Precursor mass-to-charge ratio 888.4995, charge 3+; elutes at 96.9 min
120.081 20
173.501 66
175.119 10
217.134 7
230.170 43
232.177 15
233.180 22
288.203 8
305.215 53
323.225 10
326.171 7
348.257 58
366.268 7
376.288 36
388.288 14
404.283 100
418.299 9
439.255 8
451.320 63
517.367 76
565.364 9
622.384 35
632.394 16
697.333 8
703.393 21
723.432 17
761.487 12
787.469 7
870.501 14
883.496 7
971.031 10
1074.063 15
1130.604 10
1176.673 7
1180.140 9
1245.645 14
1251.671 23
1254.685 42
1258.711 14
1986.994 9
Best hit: [+304.2071]-VLPFFERPDFQLFTGNK[+304.2071]
Probability: 0.99
Mods: a TMTpro tag on the N-terminus and a TMTpro tag on K17
Intensity explained: 55%
Backbone bonds with an ion: 9 of 16
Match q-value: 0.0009
Protein's organism: Rattus norvegicus
Neutral mass: 2662.477 Da
Ions assigned:
120.081	imm(F)
305.215	whole tag
376.288	a1
404.283	b1
451.320	y1
517.367	b2
565.364	y2
622.384	y3
703.393	b9^2+
723.432	y4
761.487	b4
870.501	y5
971.031	b13^2+
1074.063	y15^2+
1130.604	y16^2+
1176.673	b7-NH3
1258.711	y8

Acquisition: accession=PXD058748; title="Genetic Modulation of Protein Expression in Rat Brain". Taxon: Rattus norvegicus. The protease used was trypsin. MS2 spectra: HCD, acquired on Orbitrap Fusion.